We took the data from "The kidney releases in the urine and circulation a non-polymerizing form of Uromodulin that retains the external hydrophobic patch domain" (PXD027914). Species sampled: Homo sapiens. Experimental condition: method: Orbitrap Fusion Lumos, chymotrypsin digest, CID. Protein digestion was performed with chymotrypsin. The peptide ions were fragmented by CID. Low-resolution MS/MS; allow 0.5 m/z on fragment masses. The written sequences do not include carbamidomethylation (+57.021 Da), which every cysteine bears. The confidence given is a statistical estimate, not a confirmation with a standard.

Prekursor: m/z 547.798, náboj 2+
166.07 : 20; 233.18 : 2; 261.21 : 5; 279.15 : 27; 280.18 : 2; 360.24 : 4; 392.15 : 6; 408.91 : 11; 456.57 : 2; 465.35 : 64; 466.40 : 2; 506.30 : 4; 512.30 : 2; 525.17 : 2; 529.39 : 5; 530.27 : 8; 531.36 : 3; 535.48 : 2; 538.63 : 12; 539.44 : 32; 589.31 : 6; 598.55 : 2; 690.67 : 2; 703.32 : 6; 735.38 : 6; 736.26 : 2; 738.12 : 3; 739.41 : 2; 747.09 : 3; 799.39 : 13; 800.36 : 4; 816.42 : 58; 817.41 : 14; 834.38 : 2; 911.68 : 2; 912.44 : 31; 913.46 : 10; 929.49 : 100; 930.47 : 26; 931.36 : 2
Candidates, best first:
  FIVDNNILF: almost certain, 99%
Monoisotopic mass: 1093.5808 Da; Explained intensity: 62%; Cleavages seen: 6 of 8; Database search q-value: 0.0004; Protein: Plasma serine protease inhibitor (SERPINA5, P05154); Organism: Homo sapiens; Neutral mass: 1093.581 Da; Stretches of unproven order: F1-I2, D4-N5
Peak identities:
- y1, 166.07
- a2, 233.18
- y2, 279.15
- b3, 360.24
- y3, 392.15
- y4, 506.30
- p-H2O²⁺, 538.63
- b5, 589.31
- b6, 703.32
- y6, 735.38
- y6 iso1, 736.26
- b7-NH3, 799.39
- b7-NH3 iso1, 800.36
- b7, 816.42
- y7, 834.38
- b8-NH3, 912.44
- b8-NH3 iso1, 913.46
- b8, 929.49